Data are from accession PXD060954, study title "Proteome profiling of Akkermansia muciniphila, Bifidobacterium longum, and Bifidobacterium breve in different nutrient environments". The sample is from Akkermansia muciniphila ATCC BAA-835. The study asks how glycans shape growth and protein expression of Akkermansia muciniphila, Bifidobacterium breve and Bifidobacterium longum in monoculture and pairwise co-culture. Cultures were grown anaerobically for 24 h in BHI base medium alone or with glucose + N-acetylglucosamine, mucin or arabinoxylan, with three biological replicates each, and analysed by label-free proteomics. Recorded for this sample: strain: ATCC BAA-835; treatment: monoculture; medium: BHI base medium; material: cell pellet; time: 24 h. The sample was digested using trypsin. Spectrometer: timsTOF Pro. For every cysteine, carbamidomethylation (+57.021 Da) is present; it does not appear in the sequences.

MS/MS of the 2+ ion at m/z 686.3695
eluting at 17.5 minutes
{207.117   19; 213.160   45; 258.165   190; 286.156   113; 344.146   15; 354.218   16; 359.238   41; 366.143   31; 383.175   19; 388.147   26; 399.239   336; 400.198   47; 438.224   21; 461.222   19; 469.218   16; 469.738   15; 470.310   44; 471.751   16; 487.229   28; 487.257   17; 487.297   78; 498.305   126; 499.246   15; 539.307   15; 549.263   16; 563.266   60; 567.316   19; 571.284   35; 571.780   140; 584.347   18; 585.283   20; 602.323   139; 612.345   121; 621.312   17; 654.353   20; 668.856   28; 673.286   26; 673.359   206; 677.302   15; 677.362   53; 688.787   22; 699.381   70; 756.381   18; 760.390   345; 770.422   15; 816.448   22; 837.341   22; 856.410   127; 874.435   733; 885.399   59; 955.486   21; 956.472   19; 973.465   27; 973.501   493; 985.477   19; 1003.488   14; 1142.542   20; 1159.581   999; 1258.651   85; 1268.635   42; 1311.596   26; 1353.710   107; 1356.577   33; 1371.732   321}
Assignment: LVWVNSADQAIR
Match probability: 99%
Lower-ranked matches: n/a
Calculated monoisotopic mass: 1370.7306 Da; Mass error: -4.5 ppm; Backbone bonds with an ion: 9 of 11; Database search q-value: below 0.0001; Species: Akkermansia muciniphila; Order not shown by the fragments: A10-R12
Fragment matches: y10+ = 1159.581; y8+ = 874.435; y9+ = 973.501; y7+ = 760.390; b3+ = 399.239; p+ = 1371.732; y6+ = 673.359; y10-NH3++ = 571.780; y5+ = 602.323; b4+ = 498.305; b5+ = 612.345; internal-VW = 286.156; y11+ = 1258.651; y4+ = 487.297; b6+ = 699.381; p-H2O++ = 677.362; internal-WVN = 400.198; b2+ = 213.160; a4+ = 470.310; y3+ = 359.238; y10-H2O++ = 571.284; internal-WVNS = 487.229; internal-NSAD = 388.147; y9-H2O+ = 955.486; y10-NH3+ = 1142.542; y9-NH3+ = 956.472; y9++ = 487.257; y11-NH3++ = 621.312; b7+ = 770.422